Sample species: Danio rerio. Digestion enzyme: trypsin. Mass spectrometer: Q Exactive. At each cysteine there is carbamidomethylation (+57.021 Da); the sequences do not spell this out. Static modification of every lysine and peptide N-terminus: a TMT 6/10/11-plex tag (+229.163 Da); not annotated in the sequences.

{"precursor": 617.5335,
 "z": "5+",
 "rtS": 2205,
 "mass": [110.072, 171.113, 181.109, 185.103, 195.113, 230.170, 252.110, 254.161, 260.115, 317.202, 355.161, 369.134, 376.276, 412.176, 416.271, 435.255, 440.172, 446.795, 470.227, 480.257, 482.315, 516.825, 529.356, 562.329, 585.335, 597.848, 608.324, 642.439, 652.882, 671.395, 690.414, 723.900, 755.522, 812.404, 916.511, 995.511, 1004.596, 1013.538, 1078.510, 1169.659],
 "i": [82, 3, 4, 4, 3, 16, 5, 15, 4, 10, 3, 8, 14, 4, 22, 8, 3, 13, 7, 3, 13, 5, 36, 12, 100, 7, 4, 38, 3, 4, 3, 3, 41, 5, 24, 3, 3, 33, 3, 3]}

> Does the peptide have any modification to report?
No.

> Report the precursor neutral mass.
3082.631 Da, calculated as (m/z − 1.00728) × 5.

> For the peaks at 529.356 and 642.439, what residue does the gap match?
Subtraction gives 113.083, which matches the residue mass of leucine or isoleucine (L/I) (113.084).

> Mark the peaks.
376.276 is y1, 690.414 is y3, 916.511 is y5, 1169.659 is y7, 585.335 is y7^2+, 317.202 is b1, 416.271 is b2, 529.356 is b3, 642.439 is b4, 755.522 is b5, 446.795 is b6^2+, 482.315 is b7^2+, 562.329 is b8^2+, 597.848 is b9^2+, 252.110 is internal HN, 254.161 is internal PR, 355.161 is internal PEQ, 369.134 is internal HAC, 440.172 is internal HACA, 470.227 is internal PTGVD, 480.257 is internal PRPE, 110.072 is imm. H, 230.170 is whole tag

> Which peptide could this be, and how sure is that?
SVILLHACAHNPTGVDPRPEQWK, near certain

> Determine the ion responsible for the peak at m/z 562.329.
The ion observed at m/z 562.329 is b8^2+. It represents the first 8 residues (SVILLHAC), charge 2+.

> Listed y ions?
y1, y3, y5 and y7.

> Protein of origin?
Aspartate aminotransferase, mitochondrial (got2a, Q7SYK7), residues 203 to 225; it is shared, with other genes numbering 1.